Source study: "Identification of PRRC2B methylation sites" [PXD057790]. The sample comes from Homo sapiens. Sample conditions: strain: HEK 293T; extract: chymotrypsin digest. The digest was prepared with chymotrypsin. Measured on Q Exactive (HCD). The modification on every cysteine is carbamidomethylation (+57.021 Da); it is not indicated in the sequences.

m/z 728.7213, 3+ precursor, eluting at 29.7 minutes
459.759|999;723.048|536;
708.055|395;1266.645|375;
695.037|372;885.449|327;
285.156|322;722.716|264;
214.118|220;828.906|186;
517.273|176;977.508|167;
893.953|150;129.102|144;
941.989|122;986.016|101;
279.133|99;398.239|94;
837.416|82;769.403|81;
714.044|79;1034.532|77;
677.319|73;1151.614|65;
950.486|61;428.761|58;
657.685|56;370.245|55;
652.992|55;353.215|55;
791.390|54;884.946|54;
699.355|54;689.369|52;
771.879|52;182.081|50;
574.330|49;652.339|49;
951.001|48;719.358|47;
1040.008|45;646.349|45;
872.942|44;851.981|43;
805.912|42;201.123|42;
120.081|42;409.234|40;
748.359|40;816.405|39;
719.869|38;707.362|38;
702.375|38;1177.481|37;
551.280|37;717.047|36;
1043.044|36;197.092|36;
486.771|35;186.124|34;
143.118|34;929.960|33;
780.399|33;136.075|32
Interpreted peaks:
  459.76 y9++
  723.05 prec-NH3+++
  1266.65 b12
  885.45 y17-NH3++
  285.16 b3
  722.72 prec-H2O+++
  214.12 b2
  828.91 y16-NH3++
  517.27 y10++
  977.51 y19-NH3++
  893.95 y17++
  941.99 y18-NH3++
  986.02 y19++
  398.24 b4
  837.42 y16++
  1034.53 y20-NH3++
  1151.61 b11
  657.69 y19+++
  370.25 a4
  884.95 y17-H2O++
  771.88 y15-NH3++
  574.33 y6
  719.36 b14-NH3++
  805.91 b15++
  1043.04 y20++
  197.09 b2-NH3
  186.12 a2
  780.40 y15++
Call: VNAIINSGPREDSTRIGRAGT
Confidence: 90%
Alternative assignments: n/a
Elemental formula: C89H154N32O32
Explained intensity: 65%
Bond coverage: 9 of 20
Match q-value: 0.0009
From protein: Small ribosomal subunit protein uS7 (RPS5, P46782)
Organism: Homo sapiens
Precursor neutral mass: 2183.142 Da
Order not fixed by the main ion series: S7-E11, S13-R15, I16-T21